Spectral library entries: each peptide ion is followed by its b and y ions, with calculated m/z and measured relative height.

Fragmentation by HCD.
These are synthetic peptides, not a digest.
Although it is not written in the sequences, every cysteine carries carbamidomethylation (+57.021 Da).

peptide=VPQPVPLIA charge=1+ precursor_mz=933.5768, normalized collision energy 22
197.128	11	b2
203.139	7	y2
325.187	93	b3
413.276	242	y4
422.240	100	b4
512.344	4	y5
521.308	999	b5
609.397	441	y6
618.361	19	b6
731.445	175	b7
737.456	123	y7
834.508	83	y8
844.529	508	b8

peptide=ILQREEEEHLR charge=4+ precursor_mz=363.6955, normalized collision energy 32
175.119	900	y1
213.135	559	y3^2
227.175	21	b2
277.656	69	y4^2
288.203	999	y2
366.516	17	y8^3
406.698	17	y6^2
409.202	106	y9^3
425.262	773	y3
446.897	197	y10^3
471.220	13	y7^2
549.270	218	y8^2
554.305	337	y4
613.300	630	y9^2
683.347	142	y5
812.390	54	y6
941.432	52	y7

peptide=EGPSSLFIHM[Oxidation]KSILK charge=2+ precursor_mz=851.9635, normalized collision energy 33
147.113	853	y1
187.071	331	b2
260.197	907	y2
373.281	398	y3
460.313	590	y4
588.408	575	y5
735.443	323	y6
758.931	485	y13^2
787.442	543	y14^2
872.502	999	y7
985.586	370	y8
1132.655	740	y9
1419.803	299	y12

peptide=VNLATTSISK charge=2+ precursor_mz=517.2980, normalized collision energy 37
147.113	652	y1
214.119	999	b2
234.145	396	y2
327.203	142	b3
347.229	148	y3
434.261	209	y4
535.309	209	y5
636.356	413	y6
707.393	531	y7
820.477	386	y8
934.520	133	y9